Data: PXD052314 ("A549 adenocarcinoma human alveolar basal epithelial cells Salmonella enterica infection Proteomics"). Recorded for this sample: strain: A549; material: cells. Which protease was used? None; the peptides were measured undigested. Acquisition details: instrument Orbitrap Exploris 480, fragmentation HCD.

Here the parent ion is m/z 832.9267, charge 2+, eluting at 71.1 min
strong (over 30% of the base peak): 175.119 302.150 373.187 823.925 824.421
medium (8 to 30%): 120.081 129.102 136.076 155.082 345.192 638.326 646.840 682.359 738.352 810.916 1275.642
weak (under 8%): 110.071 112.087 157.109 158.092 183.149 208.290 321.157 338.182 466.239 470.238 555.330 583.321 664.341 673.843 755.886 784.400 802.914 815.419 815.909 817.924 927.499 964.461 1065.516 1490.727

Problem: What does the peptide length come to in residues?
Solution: Residues: 15.

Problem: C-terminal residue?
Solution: R, that is, arginine.

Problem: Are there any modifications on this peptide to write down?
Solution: No modifications to list.

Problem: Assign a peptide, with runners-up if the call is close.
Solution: PGFAPLTSRGSQQYR, probability 99%

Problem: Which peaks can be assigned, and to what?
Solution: precursor-NH3^2 = 824.42; y1 = 175.12; b3 = 302.15; b4 = 373.19; precursor-H2O^2 = 823.93; b2 = 155.08; y11-NH3 = 1275.64; a4 = 345.19; y11^2 = 646.84; y6 = 738.35; immonium F = 120.08; y11-NH3^2 = 638.33; immonium Y = 136.08; y12^2 = 682.36; y2 = 338.18; y9-NH3 = 1065.52; y12-NH3^2 = 673.84; y8-NH3 = 964.46; b9 = 927.50; y14^2 = 784.40; b5 = 470.24; b6 = 583.32; b13^2 = 664.34; y13^2 = 755.89; a6 = 555.33; y2-NH3 = 321.16; immonium R-NH3 = 112.09; y3 = 466.24; y1-H2O = 157.11; b14 = 1490.73; y1-NH3 = 158.09